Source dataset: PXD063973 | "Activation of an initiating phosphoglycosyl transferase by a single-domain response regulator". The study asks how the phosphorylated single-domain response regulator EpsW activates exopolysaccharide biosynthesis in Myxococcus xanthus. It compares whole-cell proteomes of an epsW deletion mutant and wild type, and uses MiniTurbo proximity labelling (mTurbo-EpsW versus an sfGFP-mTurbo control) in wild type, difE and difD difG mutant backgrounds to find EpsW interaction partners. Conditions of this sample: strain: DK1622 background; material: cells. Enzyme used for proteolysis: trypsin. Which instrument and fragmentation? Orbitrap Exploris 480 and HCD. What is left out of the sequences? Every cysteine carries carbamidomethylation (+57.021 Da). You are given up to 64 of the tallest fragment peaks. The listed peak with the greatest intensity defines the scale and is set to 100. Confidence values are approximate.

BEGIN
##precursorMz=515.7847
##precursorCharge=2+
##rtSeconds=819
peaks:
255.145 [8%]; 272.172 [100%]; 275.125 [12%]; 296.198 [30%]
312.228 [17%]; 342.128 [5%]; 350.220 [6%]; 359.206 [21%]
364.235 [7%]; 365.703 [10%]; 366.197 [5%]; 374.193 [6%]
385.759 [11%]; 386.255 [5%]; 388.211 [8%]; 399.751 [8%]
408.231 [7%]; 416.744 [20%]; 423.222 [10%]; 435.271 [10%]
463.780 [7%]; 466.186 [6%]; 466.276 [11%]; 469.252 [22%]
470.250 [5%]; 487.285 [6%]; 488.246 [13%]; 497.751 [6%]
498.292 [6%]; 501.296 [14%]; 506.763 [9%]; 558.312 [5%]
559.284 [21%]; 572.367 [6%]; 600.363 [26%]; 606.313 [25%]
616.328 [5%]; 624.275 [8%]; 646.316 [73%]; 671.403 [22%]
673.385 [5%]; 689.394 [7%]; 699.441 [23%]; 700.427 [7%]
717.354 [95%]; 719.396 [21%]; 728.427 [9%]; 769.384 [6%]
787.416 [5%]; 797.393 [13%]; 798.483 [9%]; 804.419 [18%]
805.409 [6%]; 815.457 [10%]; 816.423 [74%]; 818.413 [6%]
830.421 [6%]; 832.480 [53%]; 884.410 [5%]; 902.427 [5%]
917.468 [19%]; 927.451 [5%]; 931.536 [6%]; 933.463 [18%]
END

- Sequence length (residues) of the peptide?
  Number of residues: 10.

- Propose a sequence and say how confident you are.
  LTVASAESPR (prob. 90%)

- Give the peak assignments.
  272.172 [y2] | 717.354 [y7] | 816.423 [y8] | 646.316 [y6] | 296.198 [b3-H2O] | 359.206 [y3] | 559.284 [y5] | 917.468 [y9] | 488.246 [y4] | 255.145 [y2-NH3]

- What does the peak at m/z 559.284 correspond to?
  What appears at m/z 559.284 is y5, namely the last 5 residues (AESPR), charge 1+.

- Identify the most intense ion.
  m/z 272.172 is due to y2, that is, the last 2 residues (PR), charge 1+.

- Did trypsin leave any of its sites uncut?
  No.

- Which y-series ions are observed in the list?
  y2, y3, y4, y5, y6, y7, y8 and y9.